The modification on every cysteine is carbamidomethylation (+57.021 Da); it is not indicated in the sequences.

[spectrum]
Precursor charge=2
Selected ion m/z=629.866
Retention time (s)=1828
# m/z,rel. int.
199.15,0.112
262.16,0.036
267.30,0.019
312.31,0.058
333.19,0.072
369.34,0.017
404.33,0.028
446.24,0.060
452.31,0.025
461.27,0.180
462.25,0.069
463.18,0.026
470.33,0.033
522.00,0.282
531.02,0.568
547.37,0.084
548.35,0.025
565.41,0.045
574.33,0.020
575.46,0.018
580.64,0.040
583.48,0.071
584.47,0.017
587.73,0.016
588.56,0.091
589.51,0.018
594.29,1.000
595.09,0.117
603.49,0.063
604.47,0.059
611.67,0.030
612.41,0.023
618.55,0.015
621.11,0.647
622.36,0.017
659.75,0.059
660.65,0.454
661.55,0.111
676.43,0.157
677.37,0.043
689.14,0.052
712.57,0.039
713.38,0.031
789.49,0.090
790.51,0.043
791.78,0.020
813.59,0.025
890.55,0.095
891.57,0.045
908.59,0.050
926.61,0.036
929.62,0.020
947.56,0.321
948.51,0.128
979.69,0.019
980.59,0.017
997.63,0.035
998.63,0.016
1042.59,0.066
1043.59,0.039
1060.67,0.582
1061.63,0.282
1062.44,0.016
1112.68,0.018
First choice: VVLGTLETIADK (0.99)
Formula: C56H99N13O19 | Backbone bonds with an ion: 11 of 11 | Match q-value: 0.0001 | Order taken from the database: none
Ions assigned: b2+ (199.15) | y2+ (262.16) | b3+ (312.31) | y3+ (333.19) | b4+ (369.34) | y4+ (446.24) | b5-H2O+ (452.31) | b5+ (470.33) | y10-H2O++ (522.00) | y10++ (531.02) | y5+ (547.37) | y5+ M+1 (548.35) | b6-H2O+ (565.41) | y11++ (580.64) | b6+ (583.48) | b6+ M+1 (584.47) | precursor-H2O++ (621.11) | y6+ (676.43) | y6+ M+1 (677.37) | b7+ (712.57) | y7+ (789.49) | y7+ M+1 (790.51) | b8+ (813.59) | y8+ (890.55) | y8+ M+1 (891.57) | b9-H2O+ (908.59) | b9+ (926.61) | y9-H2O+ (929.62) | y9+ (947.56) | y9+ M+1 (948.51) | b10+ (997.63) | b10+ M+1 (998.63) | y10-H2O+ (1042.59) | y10+ (1060.67) | y10+ M+1 (1061.63) | b11+ (1112.68)

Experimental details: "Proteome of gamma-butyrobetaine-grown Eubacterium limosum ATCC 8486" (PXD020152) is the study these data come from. Sample source (organism): Eubacterium limosum. The sample: strain: ATCC 8486; genome: CP019962.1; material: cells; treatment: gamma-butyrobetaine as growth substrate; dose: 50 mM; medium: defined anaerobic low salt medium. The protease here was trypsin. Instrument | Orbitrap Fusion. Expect fragment mass errors of up to 0.5 m/z.